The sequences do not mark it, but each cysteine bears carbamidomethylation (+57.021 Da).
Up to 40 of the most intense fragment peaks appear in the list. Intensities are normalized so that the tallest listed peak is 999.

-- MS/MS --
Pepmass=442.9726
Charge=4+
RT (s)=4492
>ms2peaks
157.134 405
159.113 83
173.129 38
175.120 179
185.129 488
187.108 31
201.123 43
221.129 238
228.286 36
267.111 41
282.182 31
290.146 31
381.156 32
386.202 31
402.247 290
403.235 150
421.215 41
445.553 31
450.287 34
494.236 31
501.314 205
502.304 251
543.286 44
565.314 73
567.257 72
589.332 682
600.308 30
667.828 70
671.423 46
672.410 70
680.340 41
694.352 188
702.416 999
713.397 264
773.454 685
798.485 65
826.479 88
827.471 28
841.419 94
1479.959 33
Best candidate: TFSVHENLFEDRFK
Confidence: very likely
Molecular formula: C81H117N21O24
Calculated monoisotopic mass: 1767.8580 Da
Explained intensity: 12%
Bonds covered: 5 of 13
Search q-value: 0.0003
Ion assignments: 221.129 a2; 421.215 y6++; 445.553 y10+++; 450.287 y3; 565.314 y4; 667.828 y10++; 694.352 y5; 841.419 y6

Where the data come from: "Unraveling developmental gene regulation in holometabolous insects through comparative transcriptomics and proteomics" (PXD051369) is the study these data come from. The origin of the sample is Bombyx mori. The sample was digested using trypsin. MS/MS on Orbitrap Exploris 480, fragmentation by HCD.